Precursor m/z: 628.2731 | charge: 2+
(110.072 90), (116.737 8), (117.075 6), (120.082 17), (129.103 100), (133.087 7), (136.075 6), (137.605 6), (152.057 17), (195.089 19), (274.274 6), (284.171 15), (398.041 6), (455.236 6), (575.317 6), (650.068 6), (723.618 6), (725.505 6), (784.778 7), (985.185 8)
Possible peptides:
1. KTFEC(+57.02)PEC(+57.02)GK | possible
Precursor neutral mass: 1254.532 Da
Peaks accounted for:
120.082: imm F
129.103: y(1)-H2O

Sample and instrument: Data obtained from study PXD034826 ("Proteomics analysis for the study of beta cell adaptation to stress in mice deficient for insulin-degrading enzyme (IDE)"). This one is from Mus musculus. Islets (~100 per mouse) lysed in RIPA, ethanol-precipitated, reduced/alkylated (TCEP/CAA), trypsin digested; nanoLC on 50 cm C18 column, 180 min gradient, Q Exactive Plus, top-10 data-dependent HCD, triplicate injections. Sample conditions: strain: NOD; material: pancreatic islets. Protease used: trypsin. Fragment m/z values are singly charged equivalents where a charge could be assigned, and as recorded otherwise.